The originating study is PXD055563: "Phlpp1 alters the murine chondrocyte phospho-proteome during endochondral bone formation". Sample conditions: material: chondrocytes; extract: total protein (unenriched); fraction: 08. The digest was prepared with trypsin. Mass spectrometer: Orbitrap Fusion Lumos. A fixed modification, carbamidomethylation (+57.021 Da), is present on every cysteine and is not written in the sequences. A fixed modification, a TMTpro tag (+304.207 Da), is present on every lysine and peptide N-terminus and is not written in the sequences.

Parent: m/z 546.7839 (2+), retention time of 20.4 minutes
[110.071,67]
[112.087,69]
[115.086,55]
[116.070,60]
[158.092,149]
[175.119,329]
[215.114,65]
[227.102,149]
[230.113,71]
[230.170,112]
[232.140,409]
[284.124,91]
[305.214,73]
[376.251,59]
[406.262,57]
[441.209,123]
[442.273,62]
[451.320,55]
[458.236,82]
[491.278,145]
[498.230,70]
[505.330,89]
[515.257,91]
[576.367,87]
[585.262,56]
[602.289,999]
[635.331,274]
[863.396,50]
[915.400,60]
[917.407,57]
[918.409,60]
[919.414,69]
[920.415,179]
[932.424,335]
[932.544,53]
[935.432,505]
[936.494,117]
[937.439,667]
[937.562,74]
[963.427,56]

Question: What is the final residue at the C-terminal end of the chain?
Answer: Arginine, R.

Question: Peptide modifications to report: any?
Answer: None.

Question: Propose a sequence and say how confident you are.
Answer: ADSGPEGR (confidence 0.99)

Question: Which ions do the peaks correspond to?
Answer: y1 (175.119) | y2 (232.140) | y4 (458.236) | y5 (515.257) | y6 (602.289) | b1 (376.251) | b2 (491.278) | b4 (635.331) | y1-NH3 (158.092) | y2-NH3 (215.114) | y4-NH3 (441.209) | y5-NH3 (498.230) | y6-NH3 (585.262) | internal-PE (227.102) | internal-GPE (284.124) | imm R-NH3 (112.087) | whole tag (305.214)

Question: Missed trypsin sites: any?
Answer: Zero.